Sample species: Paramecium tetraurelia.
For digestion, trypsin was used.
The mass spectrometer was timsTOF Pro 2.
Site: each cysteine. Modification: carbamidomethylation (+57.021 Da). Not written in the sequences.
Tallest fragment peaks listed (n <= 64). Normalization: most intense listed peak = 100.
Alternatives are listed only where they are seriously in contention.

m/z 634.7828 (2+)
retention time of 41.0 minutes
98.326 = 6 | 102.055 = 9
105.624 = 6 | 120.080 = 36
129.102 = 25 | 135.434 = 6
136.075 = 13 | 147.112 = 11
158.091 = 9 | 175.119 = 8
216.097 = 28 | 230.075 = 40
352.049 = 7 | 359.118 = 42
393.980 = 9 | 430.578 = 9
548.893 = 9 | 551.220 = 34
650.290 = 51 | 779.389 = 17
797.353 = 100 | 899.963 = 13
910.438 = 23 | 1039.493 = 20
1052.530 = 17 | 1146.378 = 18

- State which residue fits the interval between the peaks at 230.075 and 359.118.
  The gap is 129.043, which matches glutamate (E), residue mass 129.043.

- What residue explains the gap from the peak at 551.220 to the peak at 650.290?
  A residue mass of 99.068, that of valine (V), matches the observed gap of 99.070.

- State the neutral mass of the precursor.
  1267.551 Da = 2 × (m/z − 1.00728).

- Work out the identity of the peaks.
  y1 = 175.119, y4 = 551.220, y5 = 650.290, y6 = 797.353, y7 = 910.438, y8 = 1039.493, b2 = 230.075, b3 = 359.118, y1-NH3 = 158.091, imm E = 102.055, imm F = 120.080

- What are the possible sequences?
  NDELFVCSER
Probability correct: 99%